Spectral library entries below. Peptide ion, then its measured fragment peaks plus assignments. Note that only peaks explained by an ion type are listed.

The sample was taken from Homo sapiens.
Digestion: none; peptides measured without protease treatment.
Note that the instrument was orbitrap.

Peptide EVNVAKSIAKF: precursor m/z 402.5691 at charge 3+
```
84.045[169] "imm(E-H2O)"
84.081[317] "imm(K-NH3)"
86.097[277] "imm(L/I)"
87.056[127] "imm(N)"
102.056[84] "a1"
120.081[232] "imm(F)"
166.086[183] "y1"
183.113[1000] "y3(2+)"
201.124[240] "a2"
211.108[182] "b2-H2O"
294.182[140] "y2"
325.151[292] "b3-H2O"
347.219[40] "y6(2+)"
365.219[224] "y3"
400.255[57] "int. AKSI"
424.218[47] "b4-H2O"
478.303[45] "y4"
565.331[204] "y5"
764.462[185] "y7"
```
Certainty: secure, 99%

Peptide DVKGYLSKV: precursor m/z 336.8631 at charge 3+
```
72.081[244] "imm(V)"
84.081[351] "imm(K-NH3)"
86.097[1000] "imm(L/I)"
118.087[24] "y1"
136.076[306] "imm(Y)"
186.123[19] "int. KG"
187.108[361] "a2"
215.104[18] "b2"
216.135[322] "int. SK"
229.155[13] "y2-NH3"
246.182[98] "y2"
333.214[372] "y3"
343.198[22] "b3"
349.189[22] "int. KGY"
382.208[31] "b7(2+)"
400.218[73] "b4"
428.283[26] "y4-H2O"
446.298[81] "y4"
535.288[75] "a5"
563.282[119] "b5"
648.368[18] "y6-H2O"
```
Certainty: secure, 99%

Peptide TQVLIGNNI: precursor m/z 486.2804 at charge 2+
```
72.082[376] "imm(V)"
74.061[129] "a1"
84.045[81] "imm(Q-NH3)"
86.097[1000] "imm(L/I)"
87.056[222] "imm(N)"
101.071[24] "imm(Q)"
132.102[136] "y1"
172.072[62] "int. GN"
227.177[27] "int. LI"
229.118[67] "y2-NH3"
230.114[446] "b2"
246.145[106] "y2"
329.183[374] "b3"
399.198[21] "y4-H2O"
425.240[24] "b4-NH3"
442.266[267] "b4"
555.352[30] "b5"
```
Certainty: secure, 99%

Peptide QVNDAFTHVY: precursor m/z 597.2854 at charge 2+
```
84.045[200] "imm(Q-NH3)"
87.056[213] "imm(N)"
101.072[175] "a1"
110.072[972] "imm(H)"
120.081[215] "imm(F)"
136.076[400] "imm(Y)"
182.082[523] "y1"
200.140[1000] "a2"
209.139[51] "int. HV-CO"
210.124[157] "b2-H2O"
211.107[258] "b2-NH3"
228.135[264] "b2"
230.078[180] "int. ND"
237.135[277] "int. HV"
239.114[245] "int. TH"
281.150[136] "y2"
301.114[119] "int. NDA"
325.151[200] "b3-NH3"
338.182[133] "int. THV"
386.185[212] "int. FTH"
418.209[507] "y3"
439.199[199] "b4-H2O"
440.179[520] "b4-NH3"
457.218[54] "b8(2+)"
485.253[62] "int. FTHV"
510.227[65] "b5-H2O"
511.220[90] "b5-NH3"
519.256[361] "y4"
588.275[60] "p-H2O(2+)"
657.298[80] "b6-H2O"
666.324[287] "y5"
737.358[200] "y6"
758.353[344] "b7-H2O"
852.382[139] "y7"
895.397[457] "b8-H2O"
966.432[584] "y8"
```
Certainty: secure, 99%